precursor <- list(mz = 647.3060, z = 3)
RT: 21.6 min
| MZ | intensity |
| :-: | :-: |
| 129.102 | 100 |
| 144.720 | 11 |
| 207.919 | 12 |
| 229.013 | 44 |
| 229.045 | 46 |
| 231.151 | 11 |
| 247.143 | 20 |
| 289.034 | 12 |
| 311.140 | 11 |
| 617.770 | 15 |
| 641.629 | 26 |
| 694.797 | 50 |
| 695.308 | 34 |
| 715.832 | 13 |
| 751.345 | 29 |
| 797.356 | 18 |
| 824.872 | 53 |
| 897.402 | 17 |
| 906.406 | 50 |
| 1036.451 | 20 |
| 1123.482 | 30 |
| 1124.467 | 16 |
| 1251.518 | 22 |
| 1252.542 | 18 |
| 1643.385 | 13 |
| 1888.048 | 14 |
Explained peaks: 311.14 internal YF, 617.77 y10-NH3^2+, 641.63 precursor-NH3^3+, 694.80 y11^2+, 751.35 y12^2+, 824.87 y13^2+, 897.40 y14-H2O^2+, 906.41 y14^2+, 1036.45 y8, 1123.48 y9, 1251.52 y10
Best match: KYFLHQSHEEREHAE (prob. 0.99)
Calculated mass: 1938.8973 Da | Precursor error: -0.6 ppm | Bonds covered: 7 of 14 | Source protein: Ferritin heavy chain (FTH1, P02794) | Position in protein: 54-68 | Taxon: Homo sapiens | Neutral mass: 1938.896 Da | Order not fixed by the main ion series: H8-E15

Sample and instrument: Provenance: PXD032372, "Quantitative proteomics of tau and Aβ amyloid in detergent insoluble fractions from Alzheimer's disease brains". Taxon: Homo sapiens. 1% sarkosyl extraction of frontal cortex, 100,000g pellet, trypsin or Lys-N digestion, stable isotope labelled standards, label-free LC-MS/MS on Orbitrap. Digested with Lys-N. For these measurements the instrument was Orbitrap Eclipse and fragmentation was done by HCD.